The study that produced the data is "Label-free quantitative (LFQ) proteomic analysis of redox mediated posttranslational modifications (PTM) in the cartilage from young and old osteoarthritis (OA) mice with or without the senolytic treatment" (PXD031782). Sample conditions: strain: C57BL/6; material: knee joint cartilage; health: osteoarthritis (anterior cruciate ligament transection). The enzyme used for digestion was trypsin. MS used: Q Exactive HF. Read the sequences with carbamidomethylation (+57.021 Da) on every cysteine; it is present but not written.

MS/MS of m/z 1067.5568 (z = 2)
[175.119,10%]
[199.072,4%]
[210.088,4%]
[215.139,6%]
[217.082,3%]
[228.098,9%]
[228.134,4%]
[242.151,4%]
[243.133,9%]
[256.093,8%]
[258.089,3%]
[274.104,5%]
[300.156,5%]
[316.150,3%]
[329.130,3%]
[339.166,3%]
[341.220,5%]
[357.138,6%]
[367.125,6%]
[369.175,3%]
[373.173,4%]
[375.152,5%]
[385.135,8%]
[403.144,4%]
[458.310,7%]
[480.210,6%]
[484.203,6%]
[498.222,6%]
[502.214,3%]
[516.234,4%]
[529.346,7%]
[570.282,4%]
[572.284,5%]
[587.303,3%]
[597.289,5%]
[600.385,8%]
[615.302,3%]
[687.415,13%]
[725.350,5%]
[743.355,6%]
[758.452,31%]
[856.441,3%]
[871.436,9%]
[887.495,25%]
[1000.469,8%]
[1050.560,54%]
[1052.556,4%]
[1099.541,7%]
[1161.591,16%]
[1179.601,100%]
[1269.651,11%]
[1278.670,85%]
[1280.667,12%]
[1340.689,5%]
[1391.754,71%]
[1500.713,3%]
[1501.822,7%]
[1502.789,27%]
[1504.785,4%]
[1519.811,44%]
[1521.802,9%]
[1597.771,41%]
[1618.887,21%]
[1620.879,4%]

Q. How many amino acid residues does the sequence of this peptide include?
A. Length: 20 residues.

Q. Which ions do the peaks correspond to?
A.
y1 +R: 175.119
y4 +GLI: 458.310
y5 +A: 529.346
y6 +A: 600.385
y7 +S: 687.415
y8 +A: 758.452
y9 +E: 887.495
y10 +Y: 1050.560
y11 +E: 1179.601
y12 +V: 1278.670
y13 +L: 1391.754
y14 +Q: 1519.811
y15 +V: 1618.887
b2 +LE: 243.133
b3 +G: 300.156
b5 +SE: 516.234
b6 +V: 615.302
b7 +Q: 743.355
b8 +L: 856.441
y11-H2O: 1161.591
y14-NH3: 1502.789
b4-H2O: 369.175
b5-H2O: 498.222
b6-H2O: 597.289
b7-H2O: 725.350
a2: 215.139
a6: 587.303
internal-SE-H2O: 199.072
internal-SE: 217.082
internal-VQ: 228.134
internal-QL: 242.151
internal-EGS-H2O: 256.093
internal-EGS: 274.104
internal-SEV: 316.150
internal-VQL: 341.220
internal-GSEV: 373.173
internal-EGSE: 403.144

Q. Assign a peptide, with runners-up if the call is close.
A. {"LEGSEVQLVEYEASAAGLIR": 0.99}

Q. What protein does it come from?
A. Dipeptidyl peptidase 3 (Dpp3, Q99KK7), residues 679 to 698.

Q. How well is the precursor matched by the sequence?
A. The m/z calculates to 1067.5550, so the error is +1.7 ppm.